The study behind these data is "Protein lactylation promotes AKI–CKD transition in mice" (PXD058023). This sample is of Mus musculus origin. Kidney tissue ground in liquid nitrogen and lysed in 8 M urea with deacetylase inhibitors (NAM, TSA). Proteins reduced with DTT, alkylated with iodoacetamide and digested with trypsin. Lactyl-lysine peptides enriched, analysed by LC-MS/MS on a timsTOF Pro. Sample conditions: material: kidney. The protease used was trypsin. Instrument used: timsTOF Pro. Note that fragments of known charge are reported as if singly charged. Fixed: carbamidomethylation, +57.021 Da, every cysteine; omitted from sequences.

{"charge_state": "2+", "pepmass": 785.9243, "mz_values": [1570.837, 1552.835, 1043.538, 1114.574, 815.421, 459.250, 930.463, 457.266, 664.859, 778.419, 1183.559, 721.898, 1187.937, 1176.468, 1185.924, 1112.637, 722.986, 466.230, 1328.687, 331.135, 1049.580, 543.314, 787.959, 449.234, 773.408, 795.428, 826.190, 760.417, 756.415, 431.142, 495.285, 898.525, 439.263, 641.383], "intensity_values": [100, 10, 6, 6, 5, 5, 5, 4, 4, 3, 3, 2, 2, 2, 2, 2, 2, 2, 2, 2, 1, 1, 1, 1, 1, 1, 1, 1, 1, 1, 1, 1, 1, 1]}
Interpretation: ELK(+86.04)ALDGLWHFR
Probability correct: 0.90
Modified residues: hydroxyisobutyrylation on K3 | Monoisotopic mass: 1569.8304 Da | Error: +2.3 ppm | Share of listed intensity explained: 76% | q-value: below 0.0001 | From protein: Beta-glucuronidase (Gusb, P12265) | Protein positions: 37-48
Assigned peaks: 439.263 b3-H2O, 457.266 b3, 459.250 y3, 641.383 b5, 664.859 y10²⁺, 756.415 b6, 795.428 b7-H2O, 815.421 y6, 930.463 y7, 1043.538 y8, 1114.574 y9, 1328.687 y10, 1570.837 prec